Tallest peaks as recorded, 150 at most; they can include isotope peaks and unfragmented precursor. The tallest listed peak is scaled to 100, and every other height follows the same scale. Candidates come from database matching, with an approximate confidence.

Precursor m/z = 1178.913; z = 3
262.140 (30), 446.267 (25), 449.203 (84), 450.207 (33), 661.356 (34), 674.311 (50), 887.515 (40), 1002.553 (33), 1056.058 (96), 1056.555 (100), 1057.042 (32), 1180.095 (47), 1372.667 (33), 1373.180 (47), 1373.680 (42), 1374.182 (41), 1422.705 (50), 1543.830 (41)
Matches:
1. YGLDATAVGDEGGFAPNIQDNKEGLDLLNTAIDK [90%]
Cleavages seen: 9 of 33
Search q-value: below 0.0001
Protein: Enolase (enol-1, Q27527)
Taxon: Caenorhabditis elegans
Observed mass: 3533.717 Da
Residues whose order the peaks leave open: Y1-D4, A5-V8, G9-A15, P16-D20, N21-L25, N29-T30, A31-I32, D33-K34
Peaks accounted for:
| m/z | ion |
|---|---|
| 262.140 | y2 |
| 446.267 | y4 |
| 449.203 | b4 |
| 450.207 | b4 iso1 |
| 661.356 | y6 |
| 674.311 | b7-H2O |
| 887.515 | y8 |
| 1002.553 | y9 |
| 1056.058 | y19(2+) |
| 1056.555 | y19(2+) iso1 |
| 1372.667 | y26(2+) |
| 1373.180 | y26(2+) iso1 |
| 1373.680 | y26(2+) iso2 |
| 1374.182 | y26(2+) iso3 |
| 1543.830 | y14 |

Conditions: This one is from Caenorhabditis elegans. Sample conditions: material: whole animals, neuronal proteins labelled by TurboID; genotype: pan-neuronal pkc-1(A160E) gain of function; pan-neuronal TurboID; time: young adult; extract: streptavidin-enriched proteins, total peptides. Proteins were subjected to digestion with trypsin. Which instrument and fragmentation? Q Exactive HF and HCD.